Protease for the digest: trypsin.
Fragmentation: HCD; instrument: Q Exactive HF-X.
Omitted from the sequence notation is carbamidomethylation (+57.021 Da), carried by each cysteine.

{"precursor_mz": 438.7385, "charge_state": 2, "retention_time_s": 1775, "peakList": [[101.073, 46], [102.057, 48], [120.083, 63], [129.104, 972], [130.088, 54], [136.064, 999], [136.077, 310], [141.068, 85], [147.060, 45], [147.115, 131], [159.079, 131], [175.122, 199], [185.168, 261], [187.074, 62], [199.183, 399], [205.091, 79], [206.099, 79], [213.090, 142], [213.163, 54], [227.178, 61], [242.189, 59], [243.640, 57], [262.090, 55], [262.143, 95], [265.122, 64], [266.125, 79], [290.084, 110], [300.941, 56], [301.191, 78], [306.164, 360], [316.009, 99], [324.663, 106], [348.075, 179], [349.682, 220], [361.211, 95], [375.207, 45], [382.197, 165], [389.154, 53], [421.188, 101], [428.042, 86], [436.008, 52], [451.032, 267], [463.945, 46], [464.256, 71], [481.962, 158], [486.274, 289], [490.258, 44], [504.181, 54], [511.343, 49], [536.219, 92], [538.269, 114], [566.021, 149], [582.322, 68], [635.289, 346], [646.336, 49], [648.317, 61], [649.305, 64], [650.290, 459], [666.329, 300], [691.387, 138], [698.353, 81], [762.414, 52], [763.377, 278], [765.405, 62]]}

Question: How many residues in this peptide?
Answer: The peptide has 7 residues.

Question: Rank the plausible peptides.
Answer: IKVDN[Deamidated]MR
Chance of being right: 95%

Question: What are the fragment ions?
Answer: 175.122 [y1+]; 242.189 [b2+]; 306.164 [y2+]; 382.197 [y6++]; 421.188 [y3+]; 536.219 [y4+]; 635.289 [y5+]; 763.377 [y6+]

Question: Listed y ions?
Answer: y1, y2, y3, y4, y5 and y6.

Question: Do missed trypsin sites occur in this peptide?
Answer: Yes, 1: after K2.